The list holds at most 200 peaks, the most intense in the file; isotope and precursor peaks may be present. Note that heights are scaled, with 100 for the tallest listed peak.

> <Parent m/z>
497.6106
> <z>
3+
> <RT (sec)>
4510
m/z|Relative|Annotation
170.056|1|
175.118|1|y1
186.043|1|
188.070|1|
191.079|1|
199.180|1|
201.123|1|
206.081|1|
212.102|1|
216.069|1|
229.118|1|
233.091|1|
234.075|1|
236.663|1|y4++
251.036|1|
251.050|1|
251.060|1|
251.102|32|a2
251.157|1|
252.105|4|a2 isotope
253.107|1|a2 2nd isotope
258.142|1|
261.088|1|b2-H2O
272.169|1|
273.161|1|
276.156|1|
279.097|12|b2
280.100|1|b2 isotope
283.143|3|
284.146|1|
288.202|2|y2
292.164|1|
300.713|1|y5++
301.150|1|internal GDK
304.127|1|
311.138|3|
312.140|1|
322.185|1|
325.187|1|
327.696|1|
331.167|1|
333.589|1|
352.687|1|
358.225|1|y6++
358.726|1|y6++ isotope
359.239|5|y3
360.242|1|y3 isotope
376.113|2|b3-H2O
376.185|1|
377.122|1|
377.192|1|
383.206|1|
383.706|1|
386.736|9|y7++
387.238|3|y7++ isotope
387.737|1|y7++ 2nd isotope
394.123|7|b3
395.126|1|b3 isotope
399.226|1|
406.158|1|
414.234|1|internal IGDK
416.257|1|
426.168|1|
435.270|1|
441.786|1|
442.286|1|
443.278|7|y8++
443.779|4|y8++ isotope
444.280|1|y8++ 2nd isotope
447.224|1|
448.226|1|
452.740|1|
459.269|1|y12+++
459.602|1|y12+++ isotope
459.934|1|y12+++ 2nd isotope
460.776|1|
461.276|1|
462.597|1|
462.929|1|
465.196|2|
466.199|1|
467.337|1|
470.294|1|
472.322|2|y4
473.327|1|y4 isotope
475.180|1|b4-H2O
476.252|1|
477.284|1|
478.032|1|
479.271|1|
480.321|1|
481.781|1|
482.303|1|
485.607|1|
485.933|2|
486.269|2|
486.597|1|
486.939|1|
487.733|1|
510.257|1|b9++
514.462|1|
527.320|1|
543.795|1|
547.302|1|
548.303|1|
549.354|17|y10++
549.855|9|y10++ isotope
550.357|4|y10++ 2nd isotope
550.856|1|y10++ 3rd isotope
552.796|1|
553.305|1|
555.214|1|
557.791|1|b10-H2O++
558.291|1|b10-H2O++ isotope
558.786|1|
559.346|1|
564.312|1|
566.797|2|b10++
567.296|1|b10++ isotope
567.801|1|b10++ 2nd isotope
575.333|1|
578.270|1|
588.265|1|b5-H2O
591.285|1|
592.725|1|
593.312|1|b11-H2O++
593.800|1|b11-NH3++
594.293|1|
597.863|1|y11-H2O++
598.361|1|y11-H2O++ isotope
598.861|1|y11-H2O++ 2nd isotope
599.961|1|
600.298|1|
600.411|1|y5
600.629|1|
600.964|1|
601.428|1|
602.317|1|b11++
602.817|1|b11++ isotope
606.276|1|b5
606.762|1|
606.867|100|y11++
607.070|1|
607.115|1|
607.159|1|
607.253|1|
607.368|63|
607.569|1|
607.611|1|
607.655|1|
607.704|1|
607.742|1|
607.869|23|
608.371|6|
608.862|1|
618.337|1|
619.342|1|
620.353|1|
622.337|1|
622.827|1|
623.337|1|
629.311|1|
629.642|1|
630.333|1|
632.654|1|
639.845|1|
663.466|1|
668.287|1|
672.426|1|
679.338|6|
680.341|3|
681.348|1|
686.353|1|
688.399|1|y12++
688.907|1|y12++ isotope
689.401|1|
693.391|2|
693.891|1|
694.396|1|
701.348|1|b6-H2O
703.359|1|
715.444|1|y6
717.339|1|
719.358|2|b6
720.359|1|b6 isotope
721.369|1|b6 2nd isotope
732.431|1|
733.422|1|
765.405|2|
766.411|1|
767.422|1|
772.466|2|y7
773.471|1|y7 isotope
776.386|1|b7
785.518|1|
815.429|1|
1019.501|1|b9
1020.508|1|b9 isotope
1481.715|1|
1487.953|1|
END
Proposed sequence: DYDVLIGDKLALR 0.99
Precursor error: -2.7 ppm | Bonds covered: 11 of 12 | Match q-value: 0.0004 | Measured neutral mass: 1489.810 Da | Order not fixed by the main ion series: V4-L5

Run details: Protein digestion was performed with trypsin. Setup: LTQ Orbitrap Velos, CID.